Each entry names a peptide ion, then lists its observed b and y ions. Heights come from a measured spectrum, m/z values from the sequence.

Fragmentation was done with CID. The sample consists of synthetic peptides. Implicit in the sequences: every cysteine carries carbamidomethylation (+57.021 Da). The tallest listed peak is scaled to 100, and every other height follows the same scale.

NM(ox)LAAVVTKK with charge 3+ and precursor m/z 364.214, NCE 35
138.108 1 y2++
147.113 4 y1
188.631 2 y3++
238.166 12 y4++
262.086 20 b2
275.208 2 y2
287.700 8 y5++
323.218 14 y6++
358.737 24 y7++
375.170 3 b3
376.255 19 y3
415.279 100 y8++
446.207 49 b4
475.324 24 y4
488.797 25 y9++
517.244 17 b5
574.392 3 y5
616.312 9 b6
645.429 3 y6
715.381 1 b7
716.466 1 y7
816.428 1 b8
829.551 1 y8

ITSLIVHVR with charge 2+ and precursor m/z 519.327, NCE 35
175.119 3 y1
215.139 9 b2
255.661 1 y4++
274.187 8 y2
302.171 4 b3
312.203 4 y5++
411.246 27 y3
412.261 60 y7++
415.255 13 b4
432.271 1 b8++
462.785 33 y8++
510.315 100 y4
528.339 3 b5
623.399 43 y5
627.408 4 b6
736.483 12 y6
764.466 7 b7
823.515 45 y7
863.535 7 b8
924.562 5 y8

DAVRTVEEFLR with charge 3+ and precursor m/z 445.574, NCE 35
144.605 1 y2++
175.119 4 y1
187.071 11 b2
218.139 1 y3++
221.624 1 b4++
272.148 1 b5++
282.661 2 y4++
286.140 4 b3
288.203 6 y2
321.682 14 b6++
347.182 4 y5++
386.203 11 b7++
396.716 1 y6++
435.271 11 y3
450.725 1 b8++
524.259 1 b9++
525.291 30 y8++
543.289 3 b5
564.314 16 y4
574.825 100 y9++
580.801 1 b10++
610.343 1 y10++
642.357 7 b6
693.357 20 y5
771.400 2 b7
792.425 1 y6
893.473 1 y7
900.442 1 b8
1047.510 1 b9
1049.574 1 y8
1148.642 1 y9
1160.595 1 b10

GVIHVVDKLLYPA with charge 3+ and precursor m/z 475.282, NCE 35
157.097 4 b2
187.108 13 y2
204.124 1 b4++
270.181 1 b3
303.192 1 b6++
350.171 14 y3
360.706 1 b7++
407.240 1 b4
410.234 1 y7++
424.753 1 b8++
459.768 1 y8++
463.255 2 y4
481.295 3 b9++
506.309 1 b5
509.303 1 y9++
537.837 25 b10++
576.339 1 y5
577.832 1 y10++
605.377 12 b6
619.369 100 b11++
634.374 12 y11++
667.895 5 b12++
683.908 1 y12++
704.434 1 y6
720.404 3 b7
819.461 2 y7
848.499 1 b8
918.529 1 y8
961.583 1 b9
1017.598 1 y9
1074.667 1 b10

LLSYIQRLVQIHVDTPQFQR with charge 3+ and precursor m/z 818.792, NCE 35
303.178 1 y2
314.207 2 b3
338.182 1 y5++
437.761 2 b7++
446.220 1 y7++
450.246 3 y3
477.271 2 b4
494.303 5 b8++
495.754 1 y8++
543.837 6 b9++
564.283 27 y9++
578.305 2 y4
590.355 2 b5
607.866 21 b10++
620.825 6 y10++
664.408 9 b11++
675.357 43 y5
684.855 5 y11++
718.413 3 b6
732.938 73 b12++
734.389 12 y12++
776.405 69 y6
782.472 55 b13++
790.931 8 y13++
839.986 38 b14++
868.981 10 y14++
874.515 12 b7
890.509 7 b15++
891.432 100 y7
933.011 14 y15++
987.599 10 b8
989.553 10 y16++
990.500 92 y8
1003.065 4 b17++
1071.084 13 y17++
1076.599 5 b18++
1086.667 26 b9
1127.559 39 y9
1140.629 8 b19++
1171.142 5 y19++
1214.726 24 b10
1240.643 6 y10
1327.810 53 b11
1368.702 4 y11
1464.869 1 b12
1467.770 1 y12
1563.937 1 b13
1678.964 1 b14
1780.012 1 b15

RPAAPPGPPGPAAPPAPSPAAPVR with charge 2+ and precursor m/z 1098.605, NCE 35
325.198 4 b3
371.240 10 y3
396.235 19 b4
442.277 6 y4
493.288 3 b5
513.314 1 y5
590.341 4 b6
601.338 1 y13++
610.367 16 y6
617.838 3 b14++
647.362 15 b7
666.365 1 b15++
697.399 3 y7
744.415 1 b8
750.410 1 b17++
793.926 2 b18++
794.452 27 y8
803.939 8 y18++
841.468 3 b9
852.465 4 y19++
865.489 1 y9
877.970 1 b20++
898.489 17 b10
936.510 2 y21++
962.542 8 y10
995.542 3 b11
1011.550 6 b23++
1059.595 100 y11
1066.579 17 b12
1130.632 14 y12
1137.616 84 b13
1201.669 4 y13
1234.669 7 b14
1298.722 26 y14
1331.722 1 b15
1355.743 8 y15
1402.759 51 b16
1452.796 13 y16
1549.849 29 y17
1586.844 17 b18
1606.870 15 y18
1703.923 13 y19
1800.976 36 y20
1923.024 3 b22
1943.050 34 y22

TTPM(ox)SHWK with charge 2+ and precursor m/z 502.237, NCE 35
147.113 2 y1
203.103 7 b2
279.145 1 y4++
300.155 1 b3
333.192 5 y2
336.145 1 b6++
401.189 100 y6++
429.184 3 b7++
447.191 4 b4
451.713 4 y7++
470.251 36 y3
534.223 2 b5
557.283 2 y4
671.282 4 b6
704.318 1 y5
801.371 35 y6
857.361 5 b7
902.419 1 y7

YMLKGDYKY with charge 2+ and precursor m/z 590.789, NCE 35
182.081 3 y1
294.637 1 y4++
295.111 24 b2
310.176 8 y2
387.195 1 y6++
408.195 6 b3
436.205 1 b7++
443.737 9 y7++
473.239 64 y3
500.252 26 b8++
509.257 19 y8++
536.290 3 b4
593.312 1 b5
645.288 18 y5
708.339 100 b6
773.383 17 y6
871.402 33 b7
886.467 33 y7
999.497 14 b8
1017.507 3 y8

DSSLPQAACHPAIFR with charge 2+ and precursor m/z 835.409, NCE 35
290.098 1 b3
322.187 4 y2
403.182 1 b4
435.271 2 y3
450.729 1 y7++
486.248 1 y8++
500.235 1 b5
506.309 1 y4
521.766 1 y9++
534.232 2 b10++
585.795 2 y10++
603.361 29 y5
618.277 1 b12++
628.294 1 b6
634.322 100 y11++
674.819 1 b13++
690.864 10 y12++
699.331 2 b7
734.380 7 y13++
740.420 12 y6
770.368 2 b8
777.896 26 y14++
900.451 16 y7
930.399 1 b9
971.488 18 y8
1042.525 14 y9
1067.458 13 b10
1164.510 1 b11
1170.584 3 y10
1235.547 2 b12
1267.636 34 y11
1348.631 4 b13
1380.720 1 y12
1467.753 1 y13
1495.700 2 b14

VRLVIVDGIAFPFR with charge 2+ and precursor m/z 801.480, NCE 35
256.177 3 b2
322.187 1 y2
369.261 2 b3
398.258 1 b7++
404.229 1 y7++
419.240 6 y3
461.743 1 y8++
468.329 2 b4
483.311 1 b9++
511.277 1 y9++
566.309 6 y4
581.413 4 b5
592.364 1 b11++
617.353 1 y11++
637.346 7 y5
680.482 7 b6
714.424 2 b13++
750.430 4 y6
751.946 5 y13++
795.509 83 b7
807.451 100 y7
852.530 4 b8
922.478 11 y8
965.614 4 b9
1021.547 11 y9
1036.651 10 b10
1134.631 11 y10
1183.720 19 b11
1233.699 7 y11
1280.772 1 b12
1346.783 14 y12
1427.841 6 b13